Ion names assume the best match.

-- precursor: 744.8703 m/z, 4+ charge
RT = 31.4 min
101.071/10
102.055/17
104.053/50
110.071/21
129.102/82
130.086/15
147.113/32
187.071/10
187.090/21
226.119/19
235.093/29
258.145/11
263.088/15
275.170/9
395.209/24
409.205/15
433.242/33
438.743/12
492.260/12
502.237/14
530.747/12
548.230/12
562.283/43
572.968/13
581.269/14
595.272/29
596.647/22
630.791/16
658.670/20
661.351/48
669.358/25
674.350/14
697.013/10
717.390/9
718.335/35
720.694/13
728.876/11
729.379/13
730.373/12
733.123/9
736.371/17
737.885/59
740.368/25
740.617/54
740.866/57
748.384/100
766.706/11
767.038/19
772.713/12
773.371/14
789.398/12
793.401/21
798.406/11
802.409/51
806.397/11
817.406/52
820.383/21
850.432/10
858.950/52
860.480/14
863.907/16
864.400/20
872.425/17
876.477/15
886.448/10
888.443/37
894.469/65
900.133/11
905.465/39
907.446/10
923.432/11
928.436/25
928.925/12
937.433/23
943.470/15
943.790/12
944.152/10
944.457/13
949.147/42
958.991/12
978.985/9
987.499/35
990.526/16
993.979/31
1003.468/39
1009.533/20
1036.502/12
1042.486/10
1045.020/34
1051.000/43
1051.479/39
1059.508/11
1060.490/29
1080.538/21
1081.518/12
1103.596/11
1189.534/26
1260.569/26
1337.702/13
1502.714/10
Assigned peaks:
  147.113 y1
  275.170 y2
  433.242 y4
  562.283 y5
  661.351 y6
  748.384 y7
  876.477 y8
  438.743 y8 2+
  990.526 y9
  1103.596 y10
  1337.702 y12
  669.358 y12 2+
  737.885 y13 2+
  492.260 y13 3+
  802.409 y14 2+
  858.950 y15 2+
  572.968 y15 3+
  894.469 y16 2+
  596.647 y16 3+
  958.991 y17 2+
  987.499 y18 2+
  658.670 y18 3+
  1045.020 y19 2+
  697.013 y19 3+
  1080.538 y20 2+
  720.694 y20 3+
  905.465 y25 3+
  949.147 y26 3+
  263.088 b2
  548.230 b4
  718.335 b6
  817.406 b7
  409.205 b7 2+
  888.443 b8
  1003.468 b9
  502.237 b9 2+
  1060.490 b10
  530.747 b10 2+
  1189.534 b11
  595.272 b11 2+
  1260.569 b12
  630.791 b12 2+
  1502.714 b14
  820.383 b15 2+
  863.907 b16 2+
  937.433 b17 2+
  993.979 b18 2+
  1051.000 b19 2+
  772.713 b21 3+
  129.102 y1-H2O
  130.086 y1-NH3
  258.145 y2-NH3
  730.373 y7-H2O
  728.876 y13-H2O 2+
  729.379 y13-NH3 2+
  793.401 y14-H2O 2+
  850.432 y15-NH3 2+
  978.985 y18-NH3 2+
  1036.502 y19-NH3 2+
  1042.486 b10-H2O
  928.436 b17-H2O 2+
  928.925 b17-NH3 2+
  235.093 a2
  740.368 prec-H2O 4+
  740.617 prec-NH3 4+
  187.071 internal AD
  101.071 immonium Q
  102.055 immonium E
  104.053 immonium M
  110.071 immonium H
  740.866 prec-NH3 4+ iso1
Plausible peptides:
1. MMERLGVADGEALEHSFLNKSVESAQK (99%)
PTMs: none
Chemical formula: C126H206N36O43S2
Monoisotopic mass: 2975.4481 Da
Matched intensity: 81%
Bonds covered: 23 of 26
Protein match: Protein translocase subunit SecA (secA, B2UPV6)
Location: 751-777
Measured neutral mass: 2975.452 Da
Order taken from the database: E3-R4, L5-G6, S24-A25

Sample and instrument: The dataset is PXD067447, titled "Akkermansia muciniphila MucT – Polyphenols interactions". In terms of species, the sample is from Akkermansia muciniphila ATCC BAA-835. Sample conditions: strain: MucT (ATCC BAA-835); material: cells; medium: basal medium; treatment: vehicle control; time: 12 h. Proteins were digested with trypsin. Data were collected with HCD fragmentation on Orbitrap Exploris 480.